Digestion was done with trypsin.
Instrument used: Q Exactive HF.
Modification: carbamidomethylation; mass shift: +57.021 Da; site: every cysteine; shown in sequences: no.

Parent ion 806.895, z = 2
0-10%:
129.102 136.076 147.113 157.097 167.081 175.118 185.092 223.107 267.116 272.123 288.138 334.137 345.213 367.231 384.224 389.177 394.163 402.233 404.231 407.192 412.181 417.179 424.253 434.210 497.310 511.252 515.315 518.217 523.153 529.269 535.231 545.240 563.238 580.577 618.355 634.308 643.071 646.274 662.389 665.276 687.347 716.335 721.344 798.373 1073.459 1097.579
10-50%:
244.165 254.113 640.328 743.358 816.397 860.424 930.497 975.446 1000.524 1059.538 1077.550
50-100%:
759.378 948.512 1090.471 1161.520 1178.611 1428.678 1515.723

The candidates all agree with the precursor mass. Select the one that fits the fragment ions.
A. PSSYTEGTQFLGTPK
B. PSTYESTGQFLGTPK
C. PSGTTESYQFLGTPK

A, sequence PSSYTEGTQFLGTPK. Matched b and y fragment ions: 14 for A, 11 for B and 9 for C.

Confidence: 99%
Annotation:
147.113  y1
244.165  y2
345.213  y3
402.233  y4
515.315  y5
662.389  y6
948.512  y9
1077.550  y10
1178.611  y11
1428.678  y13
1515.723  y14
185.092  b2
272.123  b3
665.276  b6
129.102  y1-H2O
384.224  y4-H2O
497.310  y5-H2O
930.497  y9-H2O
1059.538  y10-H2O
167.081  b2-H2O
254.113  b3-H2O
417.179  b4-H2O
518.217  b5-H2O
157.097  a2
798.373  p-NH3++
394.163  YTE internal
136.076  imm Y